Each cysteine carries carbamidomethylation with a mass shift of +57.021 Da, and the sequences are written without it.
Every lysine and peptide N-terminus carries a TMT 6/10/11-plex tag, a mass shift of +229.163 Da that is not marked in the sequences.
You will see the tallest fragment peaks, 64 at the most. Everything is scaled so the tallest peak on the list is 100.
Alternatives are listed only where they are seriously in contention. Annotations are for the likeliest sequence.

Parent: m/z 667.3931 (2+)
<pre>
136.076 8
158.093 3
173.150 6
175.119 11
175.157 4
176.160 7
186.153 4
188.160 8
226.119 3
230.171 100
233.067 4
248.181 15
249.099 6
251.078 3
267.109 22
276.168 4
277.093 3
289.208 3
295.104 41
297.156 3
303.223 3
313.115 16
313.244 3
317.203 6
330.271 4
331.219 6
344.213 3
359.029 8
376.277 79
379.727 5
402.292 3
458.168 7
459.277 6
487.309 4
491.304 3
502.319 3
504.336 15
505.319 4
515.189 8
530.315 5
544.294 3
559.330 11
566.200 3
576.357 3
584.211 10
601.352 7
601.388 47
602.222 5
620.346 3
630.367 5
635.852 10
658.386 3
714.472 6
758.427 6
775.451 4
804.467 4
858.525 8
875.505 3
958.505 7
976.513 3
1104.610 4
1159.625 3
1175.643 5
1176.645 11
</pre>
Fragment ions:
cleaved tag 230.171
y(1) 376.277
b(7) 958.505
b(4) 601.352
b(1) 331.219
b(2) 459.277
b(3) 530.315
y(5) 804.467
y(3) 620.346
precursor-H2O++ 658.386
y(2) 491.304
a(1) 303.223
a(3) 502.319
y(6) 875.505
Match: TQAALEDK
Match confidence: 95%
Precursor error: +4.6 ppm; Matched intensity: 37%; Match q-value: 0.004; Protein: Actin filament-associated protein 1 (Afap1, Q80YS6); Position in protein: 608-615; Observed mass: 1332.772 Da; Residues whose order the peaks leave open: none
Probable second peptide in the scan: SLEAQAEK, 2+, precursor 667.39. Ions: y(2) 505.319, b(3) 559.330, y(3) 576.357, b(4) 630.367, b(5) 758.427, y(5) 775.451

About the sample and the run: Sample species: Mus musculus. Conditions of this sample: material: spinal cord, Triton X-100 insoluble fraction; extract: 0.5% Triton X-100 insoluble fraction. Protease for the digest: trypsin. Instrument used: Orbitrap Fusion Lumos.